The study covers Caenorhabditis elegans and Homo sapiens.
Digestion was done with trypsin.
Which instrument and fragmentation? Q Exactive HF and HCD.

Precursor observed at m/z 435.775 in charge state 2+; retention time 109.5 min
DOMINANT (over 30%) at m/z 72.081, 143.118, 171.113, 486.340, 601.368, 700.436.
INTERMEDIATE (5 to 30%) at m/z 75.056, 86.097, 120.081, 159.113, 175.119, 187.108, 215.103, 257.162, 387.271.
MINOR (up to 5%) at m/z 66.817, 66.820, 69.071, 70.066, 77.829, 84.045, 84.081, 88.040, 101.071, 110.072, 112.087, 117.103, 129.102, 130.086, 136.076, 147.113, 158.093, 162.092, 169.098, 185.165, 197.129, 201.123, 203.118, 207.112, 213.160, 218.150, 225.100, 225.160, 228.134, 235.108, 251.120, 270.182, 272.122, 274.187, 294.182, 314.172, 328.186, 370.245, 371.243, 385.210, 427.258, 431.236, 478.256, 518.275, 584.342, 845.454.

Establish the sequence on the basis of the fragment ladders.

A neutral mass of 869.535 Da follows from the precursor at m/z 435.775 with charge 2+.

With water plus a proton (19.018) as the starting point, the y ladder from the C-terminus reads:
y1 175.119: +156.101 = R
y2 274.187: +99.068 = V
y3 387.271: +113.084 = L/I
y4 486.340: +99.069 = V
y5 601.368: +115.028 = D
y6 700.436: +99.068 = V
Gap from the last y ion to MH+: 170.11 = a mass that would fit A + V, or G + L/I

With a proton (1.007) as the starting point, the b ladder from the N-terminus reads:
b2 171.113: +170.106 = a mass that would fit A + V, or G + L/I
b3 270.182: +99.069 = V
b4 385.210: +115.028 = D

Combined: <gap 170.106>VDVLVR. These steps give only the mass of each gap. Mass does not tell L from I, so L stands for either.

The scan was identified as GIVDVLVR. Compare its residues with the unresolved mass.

170.106: GI, 170.106 by calculation
Its calculated mass is 869.533 Da, and the precursor gives 869.535.

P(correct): 99%
Peak annotations: {"immonium V": 72.081, "immonium L/I": 86.097, "immonium D": 88.040, "immonium R-NH3": 112.087, "a_2+": 143.118, "y_1-NH3+": 158.093, "b_2+": 171.113, "y_1+": 175.119, "int. IV-CO": 185.165, "int. VD-CO": 187.108, "int. IV": 213.160, "int. VD": 215.103, "y_2-NH3+": 257.162, "b_3+": 270.182, "y_2+": 274.187, "int. VDV": 314.172, "int. IVD": 328.186, "y_3-NH3+": 370.245, "b_4+": 385.210, "y_3+": 387.271, "parent-NH3++": 427.258, "y_4+": 486.340, "y_5-NH3+": 584.342, "y_5+": 601.368, "y_6+": 700.436}